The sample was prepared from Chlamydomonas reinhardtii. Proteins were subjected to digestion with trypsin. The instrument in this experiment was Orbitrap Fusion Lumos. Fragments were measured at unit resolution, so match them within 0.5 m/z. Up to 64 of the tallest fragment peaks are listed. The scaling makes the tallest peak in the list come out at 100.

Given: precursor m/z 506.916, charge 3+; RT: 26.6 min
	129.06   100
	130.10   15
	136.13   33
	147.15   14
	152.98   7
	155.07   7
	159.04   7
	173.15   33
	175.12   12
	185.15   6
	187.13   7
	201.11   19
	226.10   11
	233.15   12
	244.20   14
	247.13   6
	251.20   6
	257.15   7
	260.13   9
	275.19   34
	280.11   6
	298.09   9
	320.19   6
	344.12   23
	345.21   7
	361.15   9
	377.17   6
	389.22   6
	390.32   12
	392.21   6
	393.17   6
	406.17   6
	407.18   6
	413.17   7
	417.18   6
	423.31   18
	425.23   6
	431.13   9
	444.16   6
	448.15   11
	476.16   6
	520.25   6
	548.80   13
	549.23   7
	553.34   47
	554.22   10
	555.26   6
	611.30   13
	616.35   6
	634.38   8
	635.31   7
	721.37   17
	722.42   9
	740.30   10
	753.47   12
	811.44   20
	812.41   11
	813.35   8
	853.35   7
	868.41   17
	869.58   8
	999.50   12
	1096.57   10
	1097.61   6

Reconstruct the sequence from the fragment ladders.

Precursor (3+) at m/z 506.916: neutral mass 1517.726 Da.

y series, read from the C-terminus, starting from water plus a proton (19.018):
y1 147.15: +128.13 = K/Q
y2 275.19: +128.04 = K/Q
y3 390.32: +115.13 = D
y4 553.34: +163.02 = Y
y6 753.47: +200.13 = a gap that may be A + E, or L/I + S, or T + V (this step gives no order)
y7 868.41: +114.94 = D
y8 999.50: +131.09 = M
y9 1096.57: +97.07 = P
Step from the final y ion to the whole peptide (MH+): 422.16 = an unread stretch

Reading the b ions from the N-terminus, with a proton (1.007) as the start:
b2 260.13: +259.12 = a gap that may be C(+57.02) + V, or K/Q + M (this step gives no order)
b3 423.31: +163.18 = Y
b4 520.25: +96.94 = P
b(n) 853.35: +333.10 = a gap that may be F + W, or M(+15.99) + W (this step gives no order)

Joining the ladders at b 853.35 and y 753.47: 87.08 = S
Joining the ladders at b 853.35 and y 553.34: 113.05 = L/I

Reading, N- to C-terminus: <259.12>YPMDSLYD(K/Q)(K/Q) (unresolved stretches are given as masses). Leu and Ile weigh the same, so both are written L.

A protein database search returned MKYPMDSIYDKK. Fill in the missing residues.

259.12 Da is MK, whose residues add up to 259.135.
The whole peptide comes to 1517.726 Da, against 1517.726 measured.

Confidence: secure, 99%
Assigned peaks:
147.15  y1
275.19  y2
390.32  y3
553.34  y4
753.47  y6
377.17  y6++
868.41  y7
999.50  y8
1096.57  y9
548.80  y9++
260.13  b2
423.31  b3
520.25  b4
853.35  b7
129.06  y1-H2O
257.15  y2-H2O
406.17  b3-NH3
634.38  b5-NH3
136.13  immonium Y
554.22  y4 isotope
869.58  y7 isotope
1097.61  y9 isotope